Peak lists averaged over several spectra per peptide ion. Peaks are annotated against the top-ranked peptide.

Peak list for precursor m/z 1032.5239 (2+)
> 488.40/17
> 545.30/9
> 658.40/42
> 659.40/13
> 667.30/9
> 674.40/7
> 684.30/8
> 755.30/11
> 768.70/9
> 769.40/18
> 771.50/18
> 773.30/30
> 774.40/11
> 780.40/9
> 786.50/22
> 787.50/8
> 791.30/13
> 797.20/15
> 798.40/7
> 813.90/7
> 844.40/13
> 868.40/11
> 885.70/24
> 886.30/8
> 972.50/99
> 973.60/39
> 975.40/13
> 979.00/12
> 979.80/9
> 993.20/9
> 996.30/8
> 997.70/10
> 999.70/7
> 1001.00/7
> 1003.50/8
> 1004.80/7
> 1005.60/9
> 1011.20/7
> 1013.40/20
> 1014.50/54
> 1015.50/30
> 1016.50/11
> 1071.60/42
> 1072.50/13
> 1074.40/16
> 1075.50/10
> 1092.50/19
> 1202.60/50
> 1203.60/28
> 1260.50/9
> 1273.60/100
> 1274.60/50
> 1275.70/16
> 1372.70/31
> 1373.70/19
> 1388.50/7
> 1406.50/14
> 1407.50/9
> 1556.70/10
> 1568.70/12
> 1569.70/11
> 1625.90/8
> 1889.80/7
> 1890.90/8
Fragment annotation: 488.40 is y4; 658.40 is y6; 786.50 is y7; 972.50 is y8; 1071.60 is y9; 1202.60 is y10; 1273.60 is y11; 1372.70 is y12; 1568.70 is y14; 1625.90 is y15; 813.90 is y15^2; 885.70 is y17^2; 791.30 is b8; 1092.50 is b11; 1406.50 is b13; 1889.80 is b18; 769.40 is y7-NH3; 674.40 is b7-H2O; 773.30 is b8-H2O; 844.40 is b9-H2O; 975.40 is b10-H2O; 1074.40 is b11-H2O; 1260.50 is b12-H2O; 1388.50 is b13-H2O; 659.40 is y6 isotope; 774.40 is b8-H2O isotope; 787.50 is y7 isotope; 973.60 is y8 isotope; 1072.50 is y9 isotope; 1075.50 is b11-H2O isotope; 1203.60 is y10 isotope; 1274.60 is y11 isotope; 1373.70 is y12 isotope; 1407.50 is b13 isotope; 1569.70 is y14 isotope; 1890.90 is b18 isotope
Matches:
* YMGSGPVVAMVWQGLDVVR (confident, 99%)
Calculated monoisotopic mass: 2063.0332 Da; Explained intensity: 71%; Bonds covered: 12 of 18

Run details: Organism(s): Rattus norvegicus. The technique used to fragment the peptides was CID. Fragment masses are of low resolution, good to about 0.5 m/z.